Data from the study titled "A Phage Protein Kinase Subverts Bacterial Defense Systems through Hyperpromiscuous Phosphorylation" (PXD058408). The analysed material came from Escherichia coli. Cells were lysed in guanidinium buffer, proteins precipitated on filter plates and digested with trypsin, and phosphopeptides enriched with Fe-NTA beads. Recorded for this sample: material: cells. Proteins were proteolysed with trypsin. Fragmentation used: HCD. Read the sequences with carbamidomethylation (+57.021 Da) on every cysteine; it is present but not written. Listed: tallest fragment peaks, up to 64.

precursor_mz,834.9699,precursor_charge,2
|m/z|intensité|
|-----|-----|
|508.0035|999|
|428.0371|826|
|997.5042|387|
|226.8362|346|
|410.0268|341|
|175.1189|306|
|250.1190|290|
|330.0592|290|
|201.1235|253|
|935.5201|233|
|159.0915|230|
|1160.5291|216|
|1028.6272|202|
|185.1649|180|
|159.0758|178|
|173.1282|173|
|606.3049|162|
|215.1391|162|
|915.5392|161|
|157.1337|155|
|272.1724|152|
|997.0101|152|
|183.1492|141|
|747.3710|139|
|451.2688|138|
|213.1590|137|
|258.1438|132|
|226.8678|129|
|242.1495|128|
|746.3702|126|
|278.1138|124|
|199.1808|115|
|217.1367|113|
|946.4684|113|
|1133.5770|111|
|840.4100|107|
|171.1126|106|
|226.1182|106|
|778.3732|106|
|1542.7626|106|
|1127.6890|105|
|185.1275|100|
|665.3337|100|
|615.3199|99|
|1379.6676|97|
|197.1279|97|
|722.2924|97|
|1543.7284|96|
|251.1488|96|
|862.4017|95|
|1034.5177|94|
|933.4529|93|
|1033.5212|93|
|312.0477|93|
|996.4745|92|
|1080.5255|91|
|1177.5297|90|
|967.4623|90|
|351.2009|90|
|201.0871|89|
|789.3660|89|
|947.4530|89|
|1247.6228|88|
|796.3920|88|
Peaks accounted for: y1 +R at 175.1189; y9 at 915.5392; y10 +I at 1028.6272; y11 +V at 1127.6890; b2 +EA at 201.0871
Plausible peptides:
* EAVNQVIALLDSGALR	probable
PTMs: none
Precursor mass error: +2.8 ppm
Explained intensity: 8%
Backbone bonds with an ion: 5 of 15
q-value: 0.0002
Source protein: 2,3,4,5-tetrahydropyridine-2,6-dicarboxylate N-succinyltransferase (dapD, Q8X8Y7)
Organism: Escherichia coli